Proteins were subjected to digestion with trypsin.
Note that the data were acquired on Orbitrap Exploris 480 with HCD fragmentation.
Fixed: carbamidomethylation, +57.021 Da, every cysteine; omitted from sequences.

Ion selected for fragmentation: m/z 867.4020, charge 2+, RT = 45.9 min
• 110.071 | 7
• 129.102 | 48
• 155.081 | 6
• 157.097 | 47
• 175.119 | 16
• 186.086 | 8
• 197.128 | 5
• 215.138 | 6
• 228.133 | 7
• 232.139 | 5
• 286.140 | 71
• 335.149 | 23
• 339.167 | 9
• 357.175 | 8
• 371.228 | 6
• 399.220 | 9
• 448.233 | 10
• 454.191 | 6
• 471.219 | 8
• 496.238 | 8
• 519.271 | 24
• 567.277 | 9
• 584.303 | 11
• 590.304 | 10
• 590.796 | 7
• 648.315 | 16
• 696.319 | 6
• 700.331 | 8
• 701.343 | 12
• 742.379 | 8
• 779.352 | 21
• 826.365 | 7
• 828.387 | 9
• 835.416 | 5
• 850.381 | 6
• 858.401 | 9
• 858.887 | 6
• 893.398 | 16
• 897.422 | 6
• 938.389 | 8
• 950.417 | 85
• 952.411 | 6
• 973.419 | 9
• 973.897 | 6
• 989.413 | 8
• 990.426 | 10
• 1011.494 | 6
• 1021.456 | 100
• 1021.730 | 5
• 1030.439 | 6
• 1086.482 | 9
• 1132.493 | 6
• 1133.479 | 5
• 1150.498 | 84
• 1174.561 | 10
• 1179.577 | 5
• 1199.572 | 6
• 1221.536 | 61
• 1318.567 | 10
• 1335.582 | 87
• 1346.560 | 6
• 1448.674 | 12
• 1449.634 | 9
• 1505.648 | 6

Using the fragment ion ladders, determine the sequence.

The precursor ion (m/z 867.4020, charge 2+) has a neutral mass of 1732.789 Da.

From the C-terminus, the y series, with water plus one proton (19.018) as its origin:
y1 175.119: +156.101 = R
y2 335.149: +160.030 = C(+57.02)
y3 448.233: +113.084 = L/I
y4 519.271: +71.038 = A
y5 648.315: +129.044 = E
y6 779.352: +131.037 = M
y7 893.398: +114.046 = N
y8 950.417: +57.019 = G
y9 1021.456: +71.039 = A
y10 1150.498: +129.042 = E
y11 1221.536: +71.038 = A
y12 1335.582: +114.046 = N
y13 1448.674: +113.092 = L/I
Spacing between the final y ion and MH+: 285.12 = a stretch that the mass alone does not identify

Series: b; read from: N-terminus; start: a proton (1.007):
b? 157.097: +156.090 = perhaps R, or G + V (order unknown)
b? 286.140: +129.043 = E
b? 399.220: +113.080 = L/I
b? 584.303: +185.083 = perhaps A + N, or G + Q (order unknown)
b? 1086.482: +502.179 = a stretch that the mass alone does not identify

These steps get as far as [156.090]ELNAEAGNMEALCR, leaving the gaps open. Leu and Ile weigh the same, so both are written L.

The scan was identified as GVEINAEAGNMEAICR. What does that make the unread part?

- GV: calculated 156.090, observed 156.090
Total: 1732.787 Da calculated, 1732.789 Da from the precursor.

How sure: 99%
Marked peaks: a2 = 129.10 | b2 = 157.10 | y1 = 175.12 | internal-NA = 186.09 | internal-IN = 228.13 | b3 = 286.14 | y2 = 335.15 | internal-EIN-H2O = 339.17 | internal-EIN = 357.18 | a4 = 371.23 | b4 = 399.22 | y3 = 448.23 | b5-NH3 = 496.24 | y4 = 519.27 | b6-NH3 = 567.28 | b6 = 584.30 | y5 = 648.32 | b7-NH3 = 696.32 | y6 = 779.35 | p-H2O++ = 858.40 | p-NH3++ = 858.89 | y7 = 893.40 | y8 = 950.42 | y9 = 1021.46 | b11 = 1086.48 | y10-H2O = 1132.49 | y10-NH3 = 1133.48 | y10 = 1150.50 | y11 = 1221.54 | y12 = 1335.58 | y13 = 1448.67